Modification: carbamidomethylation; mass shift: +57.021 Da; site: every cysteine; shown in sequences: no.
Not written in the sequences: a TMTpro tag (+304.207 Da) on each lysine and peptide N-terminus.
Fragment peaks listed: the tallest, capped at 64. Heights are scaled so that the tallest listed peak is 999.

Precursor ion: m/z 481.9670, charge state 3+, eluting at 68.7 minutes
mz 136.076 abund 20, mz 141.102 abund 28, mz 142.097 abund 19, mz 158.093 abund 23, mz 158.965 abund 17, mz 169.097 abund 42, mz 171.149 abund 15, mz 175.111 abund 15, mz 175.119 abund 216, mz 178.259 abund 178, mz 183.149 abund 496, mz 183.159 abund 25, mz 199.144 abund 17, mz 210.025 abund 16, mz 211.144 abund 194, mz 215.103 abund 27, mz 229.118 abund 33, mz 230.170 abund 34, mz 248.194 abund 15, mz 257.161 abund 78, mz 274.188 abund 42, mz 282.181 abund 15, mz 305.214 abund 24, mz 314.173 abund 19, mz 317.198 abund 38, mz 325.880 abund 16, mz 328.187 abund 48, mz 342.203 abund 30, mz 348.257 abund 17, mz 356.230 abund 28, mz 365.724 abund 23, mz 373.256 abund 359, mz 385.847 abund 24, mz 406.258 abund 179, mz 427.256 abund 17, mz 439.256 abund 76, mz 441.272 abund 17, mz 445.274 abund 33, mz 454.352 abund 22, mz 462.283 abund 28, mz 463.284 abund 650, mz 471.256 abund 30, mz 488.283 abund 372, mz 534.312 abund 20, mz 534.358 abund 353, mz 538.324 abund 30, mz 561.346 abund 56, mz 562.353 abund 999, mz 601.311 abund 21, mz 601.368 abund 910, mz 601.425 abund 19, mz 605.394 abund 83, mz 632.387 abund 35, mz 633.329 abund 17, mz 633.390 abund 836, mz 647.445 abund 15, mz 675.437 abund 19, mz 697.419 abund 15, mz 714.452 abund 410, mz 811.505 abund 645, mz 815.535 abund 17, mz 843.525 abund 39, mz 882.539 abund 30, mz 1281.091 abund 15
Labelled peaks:
175.119 → y1
274.188 → y2
373.256 → y3
488.283 → y4
601.368 → y5
714.452 → y6
811.505 → y7
882.539 → y8
406.258 → b1
463.284 → b2
562.353 → b3
633.390 → b4
843.525 → b6
158.093 → y1-NH3
257.161 → y2-NH3
356.230 → y3-NH3
471.256 → y4-NH3
697.419 → y6-NH3
445.274 → b2-H2O
534.358 → a3
605.394 → a4
815.535 → a6
141.102 → internal-AP-CO
169.097 → internal-AP
171.149 → internal-VV-CO
183.149 → internal-PI-CO
199.144 → internal-VV
211.144 → internal-PI
215.103 → internal-DV
229.118 → internal-ID
282.181 → internal-API
314.173 → internal-DVV
328.187 → internal-IDV
342.203 → internal-IID
427.256 → internal-IDVV
439.256 → internal-PIID
441.272 → internal-IIDV
538.324 → internal-PIIDV
305.214 → whole tag
Candidate: TGVAPIIDVVR
Assignment confidence: confident, 99%
Modified residues: only the fixed ones; Formula: C59[13C]7H115N15[15N]2O18; Monoisotopic mass: 1442.8782 Da; Mass error: +0.7 ppm; Intensity explained: 91%; Cleavages seen: 10 of 10; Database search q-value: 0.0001; Protein: Large ribosomal subunit protein uL15 (Rpl27a, P14115); Residues: 95-105; Precursor neutral mass: 1442.879 Da; Residues the ladder does not order: none

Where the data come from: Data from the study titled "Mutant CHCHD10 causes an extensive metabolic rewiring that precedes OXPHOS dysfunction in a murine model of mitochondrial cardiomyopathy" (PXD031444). Derived from Mus musculus. Recorded for this sample: material: heart. Protease for the digest: trypsin. Instrument: Orbitrap Fusion Lumos, HCD.